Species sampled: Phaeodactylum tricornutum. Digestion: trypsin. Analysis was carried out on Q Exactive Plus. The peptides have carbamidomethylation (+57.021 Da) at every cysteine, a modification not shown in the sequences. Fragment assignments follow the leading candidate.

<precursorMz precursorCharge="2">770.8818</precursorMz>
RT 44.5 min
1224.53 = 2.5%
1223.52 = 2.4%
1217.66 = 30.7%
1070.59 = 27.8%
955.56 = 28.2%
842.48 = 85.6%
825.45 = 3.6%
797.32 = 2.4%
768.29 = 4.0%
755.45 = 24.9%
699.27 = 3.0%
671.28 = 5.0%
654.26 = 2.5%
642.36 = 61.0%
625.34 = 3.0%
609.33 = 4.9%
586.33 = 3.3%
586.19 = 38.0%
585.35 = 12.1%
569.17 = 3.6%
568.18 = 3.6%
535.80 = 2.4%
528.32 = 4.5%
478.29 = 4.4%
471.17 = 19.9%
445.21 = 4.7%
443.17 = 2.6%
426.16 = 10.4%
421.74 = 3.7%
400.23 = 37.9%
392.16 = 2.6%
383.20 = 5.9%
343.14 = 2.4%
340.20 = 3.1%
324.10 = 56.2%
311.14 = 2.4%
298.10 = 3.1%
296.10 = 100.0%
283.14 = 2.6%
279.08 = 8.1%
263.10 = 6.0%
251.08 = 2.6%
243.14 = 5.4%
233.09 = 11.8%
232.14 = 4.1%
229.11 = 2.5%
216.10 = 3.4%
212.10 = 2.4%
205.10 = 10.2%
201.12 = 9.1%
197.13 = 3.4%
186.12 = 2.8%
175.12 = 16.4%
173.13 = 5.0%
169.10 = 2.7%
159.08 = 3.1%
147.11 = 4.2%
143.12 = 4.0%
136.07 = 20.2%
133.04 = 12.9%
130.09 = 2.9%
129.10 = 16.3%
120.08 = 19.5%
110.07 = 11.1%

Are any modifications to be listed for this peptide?
No, none.

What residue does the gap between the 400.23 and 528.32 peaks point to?
The gap is 128.09, which matches lysine (K), residue mass 128.09.

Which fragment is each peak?
175.12	y1 +R
232.14	y2 +G
400.23	y4 +PA
528.32	y5 +K
585.35	y6 +G
642.36	y7 +G
755.45	y8 +I
842.48	y9 +S
421.74	y9²⁺
955.56	y10 +I
478.29	y10²⁺
1070.59	y11 +D
535.80	y11²⁺
1217.66	y12 +F
609.33	y12²⁺
324.10	b2 +CY
471.17	b3 +F
586.19	b4 +D
383.20	y4-NH3
625.34	y7-NH3
825.45	y9-NH3
568.18	b4-H2O
768.29	b6-H2O
133.04	a1
296.10	a2
443.17	a3
169.10	internal-PA
173.13	internal-IS-CO
186.12	internal-GK
201.12	internal-IS
243.14	internal-GGK
263.10	internal-FD
283.14	internal-YF-CO
311.14	internal-YF
340.20	internal-GGKP
426.16	internal-YFD
120.08	immonium F
136.07	immonium Y

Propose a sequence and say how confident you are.
CYFDISIGGKPAGR, probability 0.99

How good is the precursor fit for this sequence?
Calculated m/z 770.8825 implies an error of -0.9 ppm.